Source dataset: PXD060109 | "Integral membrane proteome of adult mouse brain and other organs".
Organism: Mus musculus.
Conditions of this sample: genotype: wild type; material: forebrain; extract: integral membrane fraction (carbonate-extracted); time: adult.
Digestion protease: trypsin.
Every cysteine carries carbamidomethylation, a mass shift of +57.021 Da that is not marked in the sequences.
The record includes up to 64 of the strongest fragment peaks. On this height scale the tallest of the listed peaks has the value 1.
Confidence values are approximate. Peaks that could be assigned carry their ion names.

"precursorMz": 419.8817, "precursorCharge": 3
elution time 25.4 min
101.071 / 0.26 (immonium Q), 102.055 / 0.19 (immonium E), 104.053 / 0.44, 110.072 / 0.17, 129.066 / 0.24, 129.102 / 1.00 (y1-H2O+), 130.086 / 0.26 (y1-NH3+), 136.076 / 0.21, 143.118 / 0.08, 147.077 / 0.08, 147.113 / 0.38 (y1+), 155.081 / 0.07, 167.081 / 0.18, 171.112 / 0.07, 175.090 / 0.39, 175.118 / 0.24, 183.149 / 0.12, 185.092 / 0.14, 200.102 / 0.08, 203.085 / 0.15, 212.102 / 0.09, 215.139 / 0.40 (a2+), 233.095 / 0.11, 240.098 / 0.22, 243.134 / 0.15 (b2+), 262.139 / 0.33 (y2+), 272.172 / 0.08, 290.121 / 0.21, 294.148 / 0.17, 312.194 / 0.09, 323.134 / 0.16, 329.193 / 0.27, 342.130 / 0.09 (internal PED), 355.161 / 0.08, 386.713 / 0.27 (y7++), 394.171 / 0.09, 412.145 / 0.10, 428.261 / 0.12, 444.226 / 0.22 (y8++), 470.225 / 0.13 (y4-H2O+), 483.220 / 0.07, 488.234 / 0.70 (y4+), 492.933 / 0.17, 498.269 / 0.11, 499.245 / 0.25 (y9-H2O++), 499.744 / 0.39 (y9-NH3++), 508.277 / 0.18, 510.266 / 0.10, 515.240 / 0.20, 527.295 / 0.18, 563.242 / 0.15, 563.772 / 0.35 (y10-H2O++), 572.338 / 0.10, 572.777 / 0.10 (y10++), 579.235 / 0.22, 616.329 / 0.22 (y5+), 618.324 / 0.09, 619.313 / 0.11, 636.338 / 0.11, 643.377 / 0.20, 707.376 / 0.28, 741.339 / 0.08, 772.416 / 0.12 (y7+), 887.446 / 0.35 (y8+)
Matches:
1. IEQDGVKPEDK [firm, 99%]
Mods: none
Molecular formula: C53H88N14O21
Precursor error: -1.3 ppm
Bond coverage: 8 of 10
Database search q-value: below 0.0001
Protein: Neuromodulin (Gap43, P06837)
Observed mass: 1256.623 Da
Order not shown by the fragments: G5-V6, P8-E9